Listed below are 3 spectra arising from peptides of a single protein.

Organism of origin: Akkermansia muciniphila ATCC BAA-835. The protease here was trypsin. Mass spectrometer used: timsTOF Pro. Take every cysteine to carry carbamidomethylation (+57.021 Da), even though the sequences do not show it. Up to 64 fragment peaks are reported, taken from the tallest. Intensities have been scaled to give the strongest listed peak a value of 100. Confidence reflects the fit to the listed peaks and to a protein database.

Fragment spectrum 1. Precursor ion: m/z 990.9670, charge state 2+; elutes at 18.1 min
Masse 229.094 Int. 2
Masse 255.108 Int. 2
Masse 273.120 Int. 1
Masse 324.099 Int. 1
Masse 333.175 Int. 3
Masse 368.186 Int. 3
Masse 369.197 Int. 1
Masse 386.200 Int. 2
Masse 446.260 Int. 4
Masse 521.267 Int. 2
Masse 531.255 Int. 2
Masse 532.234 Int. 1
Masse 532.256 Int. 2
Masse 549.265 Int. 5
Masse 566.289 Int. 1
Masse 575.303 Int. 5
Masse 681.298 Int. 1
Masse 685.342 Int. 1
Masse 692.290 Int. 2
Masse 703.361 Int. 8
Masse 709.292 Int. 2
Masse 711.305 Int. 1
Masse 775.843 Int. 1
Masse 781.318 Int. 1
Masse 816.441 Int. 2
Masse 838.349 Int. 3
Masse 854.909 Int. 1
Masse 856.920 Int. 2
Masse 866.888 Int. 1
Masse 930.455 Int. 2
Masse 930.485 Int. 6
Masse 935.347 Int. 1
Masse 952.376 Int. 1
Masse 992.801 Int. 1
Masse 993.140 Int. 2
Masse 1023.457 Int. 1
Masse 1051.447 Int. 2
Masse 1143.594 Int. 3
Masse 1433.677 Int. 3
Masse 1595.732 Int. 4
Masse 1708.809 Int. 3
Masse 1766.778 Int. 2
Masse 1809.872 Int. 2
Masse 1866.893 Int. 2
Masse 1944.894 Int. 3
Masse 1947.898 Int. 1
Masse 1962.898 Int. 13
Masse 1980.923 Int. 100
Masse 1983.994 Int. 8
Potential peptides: {"NGTLYCENVNLQELADK": "very strong"}
What each peak is: b3-H2O (255.108); b3 (273.120); y3 (333.175); b4-H2O (368.186); b4 (386.200); y4 (446.260); a5 (521.267); b5-H2O (531.255); b5-NH3 (532.234); b5 (549.265); y5 (575.303); a6 (681.298); y6-H2O (685.342); y6 (703.361); b6 (709.292); y7 (816.441); b7 (838.349); y14²⁺ (854.909); y8 (930.485); b8-NH3 (935.347); b8 (952.376); a9 (1023.457); b9 (1051.447); y10 (1143.594); y13 (1595.732); y14 (1708.809); y15 (1809.872); y16 (1866.893); precursor (1980.923)

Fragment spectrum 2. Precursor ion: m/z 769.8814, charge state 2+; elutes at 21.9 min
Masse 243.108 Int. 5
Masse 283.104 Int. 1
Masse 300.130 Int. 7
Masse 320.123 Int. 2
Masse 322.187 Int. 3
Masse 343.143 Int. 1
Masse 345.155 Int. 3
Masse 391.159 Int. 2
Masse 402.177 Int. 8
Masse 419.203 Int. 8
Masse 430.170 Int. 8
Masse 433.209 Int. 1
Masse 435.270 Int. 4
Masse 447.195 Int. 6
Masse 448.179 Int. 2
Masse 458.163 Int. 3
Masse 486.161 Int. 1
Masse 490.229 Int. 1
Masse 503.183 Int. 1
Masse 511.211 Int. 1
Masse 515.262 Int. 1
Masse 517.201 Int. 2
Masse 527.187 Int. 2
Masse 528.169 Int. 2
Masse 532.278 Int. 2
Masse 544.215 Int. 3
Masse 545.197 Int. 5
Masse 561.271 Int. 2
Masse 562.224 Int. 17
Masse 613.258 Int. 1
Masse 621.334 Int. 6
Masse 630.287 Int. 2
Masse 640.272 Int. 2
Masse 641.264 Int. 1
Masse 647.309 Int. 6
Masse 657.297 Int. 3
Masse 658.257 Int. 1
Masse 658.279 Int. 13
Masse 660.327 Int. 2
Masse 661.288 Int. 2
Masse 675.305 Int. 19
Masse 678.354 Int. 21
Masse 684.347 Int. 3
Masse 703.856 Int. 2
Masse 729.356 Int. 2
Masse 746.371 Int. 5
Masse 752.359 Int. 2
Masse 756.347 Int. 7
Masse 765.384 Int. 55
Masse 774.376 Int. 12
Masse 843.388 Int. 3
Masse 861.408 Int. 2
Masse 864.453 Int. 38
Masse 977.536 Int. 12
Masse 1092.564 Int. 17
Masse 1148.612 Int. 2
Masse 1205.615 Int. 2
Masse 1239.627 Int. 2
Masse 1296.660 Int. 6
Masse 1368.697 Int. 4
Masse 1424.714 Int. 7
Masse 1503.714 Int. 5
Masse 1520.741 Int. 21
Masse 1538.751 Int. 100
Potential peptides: {"NGAGFDIVSGGELFR": "very strong"}
What each peak is: b3 (243.108); b4-NH3 (283.104); b4 (300.130); int(GFD) (320.123); y2 (322.187); int(AGFD) (391.159); a5 (419.203); b5-NH3 (430.170); int(GFDI) (433.209); y3 (435.270); b5 (447.195); b6-H2O (544.215); b6-NH3 (545.197); b6 (562.224); y5 (621.334); a7 (647.309); b7-H2O (657.297); b7-NH3 (658.279); b7 (675.305); y6 (678.354); y13²⁺ (684.347); y14-H2O²⁺ (703.856); y7 (765.384); b8 (774.376); b9-H2O (843.388); b9 (861.408); y8 (864.453); y9 (977.536); y10 (1092.564); y11 (1239.627); y12 (1296.660); y14 (1424.714); precursor (1538.751)

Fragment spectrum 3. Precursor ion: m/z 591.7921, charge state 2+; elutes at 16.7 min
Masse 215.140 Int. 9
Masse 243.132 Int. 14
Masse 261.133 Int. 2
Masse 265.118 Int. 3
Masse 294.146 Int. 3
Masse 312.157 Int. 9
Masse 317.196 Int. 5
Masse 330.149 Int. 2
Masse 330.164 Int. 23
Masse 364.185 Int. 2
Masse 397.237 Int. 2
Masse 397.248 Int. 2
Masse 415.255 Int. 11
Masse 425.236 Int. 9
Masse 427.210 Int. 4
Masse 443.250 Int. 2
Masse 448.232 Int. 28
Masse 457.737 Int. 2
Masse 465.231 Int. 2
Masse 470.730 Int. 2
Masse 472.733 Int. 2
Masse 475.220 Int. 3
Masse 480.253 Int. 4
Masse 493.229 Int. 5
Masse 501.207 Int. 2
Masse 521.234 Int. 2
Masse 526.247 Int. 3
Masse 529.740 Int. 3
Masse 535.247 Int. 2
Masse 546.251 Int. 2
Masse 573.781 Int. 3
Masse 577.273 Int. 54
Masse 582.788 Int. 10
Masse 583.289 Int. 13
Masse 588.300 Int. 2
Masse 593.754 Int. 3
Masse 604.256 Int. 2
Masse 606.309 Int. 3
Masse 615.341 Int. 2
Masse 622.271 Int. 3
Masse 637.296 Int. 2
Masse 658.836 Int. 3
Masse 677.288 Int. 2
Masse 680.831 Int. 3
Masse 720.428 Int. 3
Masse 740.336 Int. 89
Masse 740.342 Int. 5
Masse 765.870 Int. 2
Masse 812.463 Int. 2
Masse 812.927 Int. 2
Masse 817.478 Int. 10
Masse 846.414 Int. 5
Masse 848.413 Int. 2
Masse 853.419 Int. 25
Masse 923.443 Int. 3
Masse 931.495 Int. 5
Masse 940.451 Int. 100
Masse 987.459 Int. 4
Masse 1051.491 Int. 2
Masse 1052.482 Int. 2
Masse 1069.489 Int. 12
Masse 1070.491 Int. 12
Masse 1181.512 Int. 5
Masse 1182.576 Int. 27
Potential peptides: {"IESLYEMAAR": "very strong"}
What each peak is: a2 (215.140); b2 (243.132); b3-H2O (312.157); y3 (317.196); b3 (330.164); int(SLY) (364.185); a4 (415.255); b4-H2O (425.236); y7²⁺ (427.210); b4 (443.250); y4 (448.232); y8²⁺ (470.730); int(ESLY) (493.229); y9-H2O²⁺ (526.247); y9²⁺ (535.247); y5 (577.273); precursor-H2O²⁺ (582.788); precursor-NH3²⁺ (583.289); b5-H2O (588.300); b5 (606.309); y6 (740.342); y7 (853.419); y8 (940.451); y9-H2O (1051.491); y9-NH3 (1052.482); y9 (1069.489); y9 iso1 (1070.491); precursor (1182.576)

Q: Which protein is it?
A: Diaminopimelate decarboxylase (lysA, B2UQ22).

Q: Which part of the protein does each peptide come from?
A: NGTLYCENVNLQELADK (8-24), NGAGFDIVSGGELFR (74-88), IESLYEMAAR (178-187).

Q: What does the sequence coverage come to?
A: 42/429 residues (10%).